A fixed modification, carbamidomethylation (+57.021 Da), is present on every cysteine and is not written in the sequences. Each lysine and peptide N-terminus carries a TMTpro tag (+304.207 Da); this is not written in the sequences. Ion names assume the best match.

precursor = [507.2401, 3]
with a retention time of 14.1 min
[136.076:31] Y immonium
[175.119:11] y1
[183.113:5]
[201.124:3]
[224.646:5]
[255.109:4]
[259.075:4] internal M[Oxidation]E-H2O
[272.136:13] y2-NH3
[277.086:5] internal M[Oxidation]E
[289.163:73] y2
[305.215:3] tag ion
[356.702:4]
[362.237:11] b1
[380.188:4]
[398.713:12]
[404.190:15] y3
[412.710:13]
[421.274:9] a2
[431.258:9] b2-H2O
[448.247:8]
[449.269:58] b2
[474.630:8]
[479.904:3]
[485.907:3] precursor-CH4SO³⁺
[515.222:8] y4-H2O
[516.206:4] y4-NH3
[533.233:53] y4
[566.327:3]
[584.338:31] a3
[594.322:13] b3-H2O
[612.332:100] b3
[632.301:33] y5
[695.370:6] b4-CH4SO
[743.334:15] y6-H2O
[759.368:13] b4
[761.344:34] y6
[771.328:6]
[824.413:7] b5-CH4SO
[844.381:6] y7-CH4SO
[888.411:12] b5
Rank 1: GSYM[Oxidation]EVEDNR (99%)
Modifications: oxidation on M4
Calculated mass: 1518.6945 Da
Mass error: +2.6 ppm
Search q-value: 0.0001
Protein: Aquaporin-4 (Aqp4, P55088)
Organism: Mus musculus
Observed mass: 1518.698 Da
Residues the ladder does not order: none

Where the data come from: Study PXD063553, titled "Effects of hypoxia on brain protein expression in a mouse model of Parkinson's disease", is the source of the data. Sample from Mus musculus. Substantia nigra lysed in urea/SDS EPPS buffer, reduced, alkylated, SP3 cleanup, Lys-C/trypsin digestion, TMTpro labelling and pooling; Fe-NTA phosphopeptide enrichment, flow-through for total proteome with basic reversed-phase fractionation; Orbitrap Fusion Lumos/Eclipse LC-MS/MS. Conditions of this sample: strain: C57BL/6J; material: substantia nigra; extract: phosphopeptide enrichment (Fe-NTA); method: TMTpro multiplex, Orbitrap LC-MS/MS; mixed conditions: alpha-synuclein monomer or preformed fibril injection, normoxia (21% oxygen) or hypoxia (11% oxygen). The digest was prepared with trypsin. Frag. method: HCD.